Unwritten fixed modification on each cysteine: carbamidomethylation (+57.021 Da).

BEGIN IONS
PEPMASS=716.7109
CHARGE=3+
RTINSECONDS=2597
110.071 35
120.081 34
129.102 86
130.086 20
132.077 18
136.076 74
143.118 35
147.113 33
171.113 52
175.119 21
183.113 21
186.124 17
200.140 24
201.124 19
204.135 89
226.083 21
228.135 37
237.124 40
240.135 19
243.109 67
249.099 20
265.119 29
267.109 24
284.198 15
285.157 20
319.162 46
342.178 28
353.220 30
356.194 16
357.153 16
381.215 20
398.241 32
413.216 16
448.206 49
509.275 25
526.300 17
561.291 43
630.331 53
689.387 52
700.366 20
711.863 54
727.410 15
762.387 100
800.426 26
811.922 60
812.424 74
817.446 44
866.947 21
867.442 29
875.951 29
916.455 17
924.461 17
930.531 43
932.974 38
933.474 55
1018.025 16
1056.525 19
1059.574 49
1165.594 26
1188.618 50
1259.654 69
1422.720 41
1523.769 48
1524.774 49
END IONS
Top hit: LGLNQVTYAEEIQKIEDGK
Posterior probability: 0.99
PTMs: none; Molecular formula: C94H154N24O33; Calculated mass: 2147.1110 Da; Error: -0.1 ppm; Intensity explained: 85%; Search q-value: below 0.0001
Fragment annotation: 147.113: y1 +K, 204.135: y2 +G, 319.162: y3 +D, 448.206: y4 +E, 561.291: y5 +I, 689.387: y6 +K, 817.446: y7 +Q, 930.531: y8 +I, 1059.574: y9 +E, 1188.618: y10 +E, 1259.654: y11 +A, 630.331: y11^2, 1422.720: y12 +Y, 711.863: y12^2, 1523.769: y13 +T, 762.387: y13^2, 811.922: y14^2 +V, 875.951: y15^2 +Q, 932.974: y16^2 +N, 1018.025: y18^2 +GL, 171.113: b2 +LG, 284.198: b3 +L, 398.241: b4 +N, 526.300: b5 +Q, 129.102: y1-H2O, 130.086: y1-NH3, 186.124: y2-H2O, 800.426: y7-NH3, 866.947: y15-H2O^2, 867.442: y15-NH3^2, 924.461: y16-NH3^2, 381.215: b4-NH3, 509.275: b5-NH3, 143.118: a2, 183.113: internal VT-H2O, 200.140: internal LN-CO, 201.124: internal VT, 228.135: internal LN, 237.124: internal TY-CO, 243.109: internal NQ, 265.119: internal TY, 285.157: internal GLN, 342.178: internal NQV, 356.194: internal LNQ, 413.216: internal GLNQ, 136.076: imm Y, 812.424: y14^2+i, 933.474: y16^2+i, 1524.774: y13+i

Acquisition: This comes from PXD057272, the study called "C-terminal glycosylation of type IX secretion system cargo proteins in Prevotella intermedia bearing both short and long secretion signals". The analysed material came from Prevotella intermedia ATCC 25611 = DSM 20706. The sample: strain: ATCC 25611; medium: brain-heart infusion and tryptic soy broth with hemin, vitamin K and cysteine; time: 24 h growth. The protein sample was treated with trypsin for digestion. Note that the instrument was Orbitrap Fusion Lumos.